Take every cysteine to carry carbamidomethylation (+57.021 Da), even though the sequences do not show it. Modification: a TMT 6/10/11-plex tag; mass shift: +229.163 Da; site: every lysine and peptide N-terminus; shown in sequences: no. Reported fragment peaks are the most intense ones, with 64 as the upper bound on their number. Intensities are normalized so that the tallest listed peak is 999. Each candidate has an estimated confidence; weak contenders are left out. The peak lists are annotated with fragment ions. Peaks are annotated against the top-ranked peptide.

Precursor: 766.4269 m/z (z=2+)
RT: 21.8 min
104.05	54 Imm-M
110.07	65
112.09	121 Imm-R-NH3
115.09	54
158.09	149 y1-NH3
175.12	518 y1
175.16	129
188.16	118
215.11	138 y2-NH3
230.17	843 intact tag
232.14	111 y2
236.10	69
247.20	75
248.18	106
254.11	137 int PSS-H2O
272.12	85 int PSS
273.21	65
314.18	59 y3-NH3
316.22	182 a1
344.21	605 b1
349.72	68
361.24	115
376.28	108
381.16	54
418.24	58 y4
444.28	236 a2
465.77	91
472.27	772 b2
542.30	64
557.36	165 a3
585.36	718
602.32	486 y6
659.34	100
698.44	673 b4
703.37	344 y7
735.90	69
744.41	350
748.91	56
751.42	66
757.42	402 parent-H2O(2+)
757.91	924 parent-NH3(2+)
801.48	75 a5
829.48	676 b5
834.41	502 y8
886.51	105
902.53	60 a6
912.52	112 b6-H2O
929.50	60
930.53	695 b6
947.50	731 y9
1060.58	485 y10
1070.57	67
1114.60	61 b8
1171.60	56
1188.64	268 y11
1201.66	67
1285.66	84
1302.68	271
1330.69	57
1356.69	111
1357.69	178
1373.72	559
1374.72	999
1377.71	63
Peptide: NQLLMTPSSVGR
P(correct): 99%
PTMs: only the fixed ones
Molecular formula: C62[13C]4H115N18[15N]O20S
Calculated monoisotopic mass: 1530.8391 Da
Share of listed intensity explained: 67%
Bond coverage: 9 of 11
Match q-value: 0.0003
Source protein: Inner centromere protein (INCENP, P53352)
Species: Gallus gallus

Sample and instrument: organism=Gallus gallus. Experimental condition: strain: specific-pathogen-free chicken; material: bursa of Fabricius; fraction: 8. Cleavage enzyme: trypsin. Which instrument and fragmentation? Q Exactive Plus and HCD.